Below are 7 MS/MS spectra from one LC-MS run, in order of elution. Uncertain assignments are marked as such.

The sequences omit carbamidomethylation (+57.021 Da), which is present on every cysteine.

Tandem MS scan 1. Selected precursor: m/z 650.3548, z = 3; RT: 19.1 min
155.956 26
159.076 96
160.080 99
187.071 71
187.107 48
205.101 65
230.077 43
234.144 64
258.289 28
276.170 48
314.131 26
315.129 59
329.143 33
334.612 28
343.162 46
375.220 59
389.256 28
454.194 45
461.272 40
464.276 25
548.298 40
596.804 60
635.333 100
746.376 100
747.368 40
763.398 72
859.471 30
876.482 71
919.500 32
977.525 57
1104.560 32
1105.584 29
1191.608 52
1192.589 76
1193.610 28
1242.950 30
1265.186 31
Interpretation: MTNKKQQITIQSSGGLSK
How sure: good
Fragment ions:
mz,ion
234.144,y2 +SK
461.272,y5 +GGL
548.298,y6 +S
635.333,y7 +S
763.398,y8 +Q
876.482,y9 +I
977.525,y10 +T
746.376,y8-NH3
205.101,a2

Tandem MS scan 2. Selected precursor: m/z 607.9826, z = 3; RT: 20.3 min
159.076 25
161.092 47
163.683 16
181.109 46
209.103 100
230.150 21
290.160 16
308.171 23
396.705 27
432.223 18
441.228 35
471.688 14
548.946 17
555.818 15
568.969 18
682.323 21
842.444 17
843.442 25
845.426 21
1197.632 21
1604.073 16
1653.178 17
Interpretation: HAVSEGTKAVTKYTTSAA
How sure: good
Fragment ions:
mz,ion
161.092,y2 +AA
209.103,b2 +HA
308.171,b3 +V
441.228,b9 2+
290.160,b3-H2O
396.705,b8-H2O 2+
432.223,b9-H2O 2+
181.109,a2
159.076,int(GT)
230.150,int(TK)

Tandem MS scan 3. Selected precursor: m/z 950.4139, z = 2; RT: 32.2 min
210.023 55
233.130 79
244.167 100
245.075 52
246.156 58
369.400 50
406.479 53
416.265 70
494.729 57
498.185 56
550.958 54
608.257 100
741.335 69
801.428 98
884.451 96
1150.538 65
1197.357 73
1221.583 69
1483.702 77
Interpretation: DESSPYAAMM(+15.99)AAQDVAAR
How sure: tentative
Other contenders: DESSPYAAM(+15.99)MAAQDVAAR (speculative)
The site of the modification is ambiguous.
Fragment ions under the best match:
mz,ion
246.156,y2 +AR
416.265,y4 +VA
801.428,y8
1150.538,y11 +AMM(+15.99)
1221.583,y12 +A
741.335,y14 2+ +PY
245.075,b2 +DE
498.185,b5-H2O

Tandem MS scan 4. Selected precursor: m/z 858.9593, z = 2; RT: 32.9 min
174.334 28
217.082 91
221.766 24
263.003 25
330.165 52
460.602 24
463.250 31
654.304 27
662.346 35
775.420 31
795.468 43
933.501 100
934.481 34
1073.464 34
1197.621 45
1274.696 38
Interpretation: SELINNLGTIAQSGTAK
How sure: good
Fragment ions:
mz,ion
463.250,y5
662.346,y7 +AQ
933.501,y10 +GTI
217.082,b2 +SE
330.165,b3 +L
654.304,b6-NH3

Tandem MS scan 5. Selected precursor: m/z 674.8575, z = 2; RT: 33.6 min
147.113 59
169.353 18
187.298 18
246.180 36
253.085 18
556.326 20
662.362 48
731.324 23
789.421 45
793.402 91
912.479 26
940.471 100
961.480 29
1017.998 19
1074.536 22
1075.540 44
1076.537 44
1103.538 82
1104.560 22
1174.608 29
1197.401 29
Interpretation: RALSAYMFYVK
How sure: firm
Fragment ions:
mz,ion
147.113,y1 +K
246.180,y2 +V
662.362,b6
793.402,b7 +M
940.471,b8 +F
1103.538,b9 +Y
912.479,a8
1075.540,a9
1076.537,a9 isotope

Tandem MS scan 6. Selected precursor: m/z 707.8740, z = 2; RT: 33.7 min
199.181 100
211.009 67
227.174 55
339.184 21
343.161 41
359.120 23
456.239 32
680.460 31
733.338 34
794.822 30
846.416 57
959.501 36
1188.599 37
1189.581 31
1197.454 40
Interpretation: ILNDIINEDDIK
How sure: good
Fragment ions:
mz,ion
733.338,y6
846.416,y7 +I
959.501,y8 +I
227.174,b2 +IL
456.239,b4 +ND
199.181,a2
343.161,int(LND)
359.120,int(NED)

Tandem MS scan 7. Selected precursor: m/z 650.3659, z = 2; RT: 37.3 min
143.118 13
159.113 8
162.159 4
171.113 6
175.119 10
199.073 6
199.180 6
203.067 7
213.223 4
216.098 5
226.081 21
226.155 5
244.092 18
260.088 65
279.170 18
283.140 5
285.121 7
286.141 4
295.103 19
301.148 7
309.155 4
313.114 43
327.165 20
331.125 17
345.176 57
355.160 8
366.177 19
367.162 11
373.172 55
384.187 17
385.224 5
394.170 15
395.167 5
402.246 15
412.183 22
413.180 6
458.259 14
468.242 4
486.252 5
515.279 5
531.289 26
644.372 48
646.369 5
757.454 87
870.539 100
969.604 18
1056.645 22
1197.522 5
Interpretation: ENSVILLENLR
How sure: firm
Fragment ions:
mz,ion
175.119,y1 +R
402.246,y3 +NL
531.289,y4 +E
644.372,y5 +L
757.454,y6 +L
870.539,y7 +I
969.604,y8 +V
1056.645,y9 +S
244.092,b2 +EN
331.125,b3 +S
226.081,b2-H2O
313.114,b3-H2O
412.183,b4-H2O
216.098,a2
283.140,int(NSV-H2O)
301.148,int(NSV)

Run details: Sample details: organism: Plasmodium falciparum. Proteins were subjected to digestion with trypsin. Dissociation method: HCD.